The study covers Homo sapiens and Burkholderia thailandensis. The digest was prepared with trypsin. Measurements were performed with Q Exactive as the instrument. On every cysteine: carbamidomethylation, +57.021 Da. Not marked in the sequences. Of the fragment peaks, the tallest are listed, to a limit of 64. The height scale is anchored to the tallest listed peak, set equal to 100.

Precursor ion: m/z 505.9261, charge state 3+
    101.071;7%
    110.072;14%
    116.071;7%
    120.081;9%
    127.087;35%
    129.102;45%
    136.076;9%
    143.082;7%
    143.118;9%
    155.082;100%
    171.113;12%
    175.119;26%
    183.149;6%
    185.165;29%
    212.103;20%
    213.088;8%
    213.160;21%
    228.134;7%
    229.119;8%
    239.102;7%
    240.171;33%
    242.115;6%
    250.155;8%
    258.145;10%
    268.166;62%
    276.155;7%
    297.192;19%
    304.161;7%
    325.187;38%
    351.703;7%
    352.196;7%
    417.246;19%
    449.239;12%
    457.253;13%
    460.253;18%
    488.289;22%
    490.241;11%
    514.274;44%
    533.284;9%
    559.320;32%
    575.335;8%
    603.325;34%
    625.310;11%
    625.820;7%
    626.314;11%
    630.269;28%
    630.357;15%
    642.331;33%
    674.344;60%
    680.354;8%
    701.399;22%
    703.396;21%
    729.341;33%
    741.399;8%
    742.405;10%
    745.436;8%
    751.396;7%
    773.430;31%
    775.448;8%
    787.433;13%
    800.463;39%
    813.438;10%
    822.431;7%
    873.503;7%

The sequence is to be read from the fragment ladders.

Precursor: m/z 505.9261; charge: 3+; neutral mass: 1514.756 Da.

y fragments, read from the C-terminus, starting with one water and one proton (19.018):
y1 175.119: +156.101 = R
y2 304.161: +129.042 = E
y3 417.246: +113.085 = L/I
y5 559.320: +142.074 = maybe A + A
y6 674.344: +115.024 = D
y7 787.433: +113.089 = L/I
From: last y ion; to: whole peptide (MH+); difference: 728.33 = residues not identified by this step

From a start of one proton (1.007), the b ions read from the N-terminal end:
b2 258.145: +257.138 = perhaps E + K, or R + T (order unknown)
b? 630.269: +372.124 = residues not identified by this step
b? 729.341: +99.072 = V

Together the steps give <gap 257.138><gap 372.124>VLD<gap 142.074>LER, with each open stretch written as its mass. Mass does not tell L from I, so L stands for either.

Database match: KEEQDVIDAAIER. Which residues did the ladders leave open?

257.138: KE, 257.138 by calculation
372.124: EQD, 372.128 by calculation
142.074: AA, 142.074 by calculation
The peptide's calculated mass is 1514.758 Da.

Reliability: 0.99
Peak annotations: {"imm. Q": 101.071, "y1+": 175.119, "b2+": 258.145, "y2+": 304.161, "y3+": 417.246, "y5+": 559.320, "b5+": 630.269, "y6+": 674.344, "b6+": 729.341, "y7+": 787.433}